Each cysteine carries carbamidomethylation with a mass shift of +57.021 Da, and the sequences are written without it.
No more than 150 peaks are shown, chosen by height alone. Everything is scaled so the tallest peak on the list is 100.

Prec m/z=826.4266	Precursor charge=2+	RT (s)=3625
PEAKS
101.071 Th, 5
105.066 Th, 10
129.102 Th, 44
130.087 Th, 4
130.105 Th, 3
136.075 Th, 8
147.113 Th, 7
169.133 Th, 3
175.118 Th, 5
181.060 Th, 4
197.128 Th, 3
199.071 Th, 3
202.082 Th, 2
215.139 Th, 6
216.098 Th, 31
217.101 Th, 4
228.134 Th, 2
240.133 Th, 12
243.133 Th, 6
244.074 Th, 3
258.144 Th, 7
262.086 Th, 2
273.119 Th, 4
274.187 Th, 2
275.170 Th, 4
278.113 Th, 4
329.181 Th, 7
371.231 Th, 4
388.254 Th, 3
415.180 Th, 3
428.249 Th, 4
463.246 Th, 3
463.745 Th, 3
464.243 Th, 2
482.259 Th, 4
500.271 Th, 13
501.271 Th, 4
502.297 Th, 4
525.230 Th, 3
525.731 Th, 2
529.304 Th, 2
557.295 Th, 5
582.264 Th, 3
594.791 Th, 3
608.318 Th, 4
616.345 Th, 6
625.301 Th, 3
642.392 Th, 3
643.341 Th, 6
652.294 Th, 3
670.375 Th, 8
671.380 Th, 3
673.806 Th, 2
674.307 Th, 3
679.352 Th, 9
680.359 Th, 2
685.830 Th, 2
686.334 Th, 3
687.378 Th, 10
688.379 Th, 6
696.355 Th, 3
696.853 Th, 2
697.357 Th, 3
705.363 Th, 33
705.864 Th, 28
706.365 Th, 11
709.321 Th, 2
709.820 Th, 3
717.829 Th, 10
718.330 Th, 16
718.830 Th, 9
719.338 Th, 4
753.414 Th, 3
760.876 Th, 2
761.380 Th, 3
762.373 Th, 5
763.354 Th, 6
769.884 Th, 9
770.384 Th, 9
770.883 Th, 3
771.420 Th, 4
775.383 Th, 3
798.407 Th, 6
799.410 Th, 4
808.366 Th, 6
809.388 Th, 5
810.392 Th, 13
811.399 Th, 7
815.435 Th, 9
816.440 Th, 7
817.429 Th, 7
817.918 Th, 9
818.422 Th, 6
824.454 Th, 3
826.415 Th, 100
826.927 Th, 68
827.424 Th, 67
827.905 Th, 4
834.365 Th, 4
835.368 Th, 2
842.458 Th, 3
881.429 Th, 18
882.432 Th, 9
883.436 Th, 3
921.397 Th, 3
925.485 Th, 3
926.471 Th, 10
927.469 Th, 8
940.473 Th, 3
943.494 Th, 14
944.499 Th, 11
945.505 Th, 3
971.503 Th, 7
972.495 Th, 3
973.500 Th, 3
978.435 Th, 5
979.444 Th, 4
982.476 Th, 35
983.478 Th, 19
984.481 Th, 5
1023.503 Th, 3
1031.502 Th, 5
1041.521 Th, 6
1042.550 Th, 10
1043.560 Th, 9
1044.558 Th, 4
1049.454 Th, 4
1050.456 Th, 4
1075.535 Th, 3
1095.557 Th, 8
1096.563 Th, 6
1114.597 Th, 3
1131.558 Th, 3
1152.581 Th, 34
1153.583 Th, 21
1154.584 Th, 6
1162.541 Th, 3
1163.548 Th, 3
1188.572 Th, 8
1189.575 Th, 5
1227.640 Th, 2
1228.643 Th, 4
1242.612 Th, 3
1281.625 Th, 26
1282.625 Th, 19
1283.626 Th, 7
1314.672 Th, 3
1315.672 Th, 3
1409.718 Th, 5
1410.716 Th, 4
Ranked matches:
- IEKEGLTAMANTAFR [99%]
Modifications: none
Elemental formula: C71H118N20O23S
Monoisotopic mass: 1650.8399 Da
Bond coverage: 11 of 14
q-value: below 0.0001
Observed mass: 1650.839 Da
Stretches of unproven order: N11-F14
Peak identities: 175.118 y_1, 215.139 a_2, 240.133 int. EK-H2O, 243.133 b_2, 258.144 int. EK, 371.231 b_3, 428.249 int. KEGL, 482.259 b_4-H2O, 500.271 b_4, 501.271 b_4+i, 557.295 b_5, 608.318 y_5, 670.375 b_6, 671.380 b_6+i, 679.352 y_6, 680.359 y_6+i, 696.355 y_13-H2O^2, 696.853 y_13-H2O^2+i, 697.357 y_13-H2O^2+2i, 705.363 y_13^2, 705.864 y_13^2+i, 706.365 y_13^2+2i, 753.414 b_7-H2O, 760.876 y_14-H2O^2, 761.380 y_14-H2O^2+i, 769.884 y_14^2, 770.384 y_14^2+i, 770.883 y_14^2+2i, 771.420 b_7, 810.392 y_7, 811.399 y_7+i, 817.918 prec-NH3^2, 818.422 prec-NH3^2+i, 824.454 b_8-H2O, 842.458 b_8, 881.429 y_8, 882.432 y_8+i, 883.436 y_8+2i, 945.505 a_9, 973.500 b_9, 982.476 y_9, 983.478 y_9+i, 984.481 y_9+2i, 1095.557 y_10, 1096.563 y_10+i, 1152.581 y_11, 1153.583 y_11+i, 1154.584 y_11+2i, 1242.612 b_12-NH3, 1281.625 y_12, 1282.625 y_12+i, 1283.626 y_12+2i, 1409.718 y_13, 1410.716 y_13+i
Further peaks fit a co-eluting peptide: SQLSDKDM[Oxidation]QLSNAVQQANNLQK (3+), giving 147.113 y_1, 216.098 b_2, 275.170 y_2, 329.181 b_3, 388.254 y_3, 502.297 y_4, 687.378 y_6, 815.435 y_7, 921.397 b_8, 943.494 y_8, 1049.454 b_9, 1162.541 b_10, 1227.640 y_11, 1314.672 y_12

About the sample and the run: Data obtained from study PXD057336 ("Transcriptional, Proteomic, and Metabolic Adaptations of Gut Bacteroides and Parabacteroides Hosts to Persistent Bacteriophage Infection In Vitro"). Protein digestion was performed with trypsin. Data were collected with HCD fragmentation on Orbitrap Exploris 480.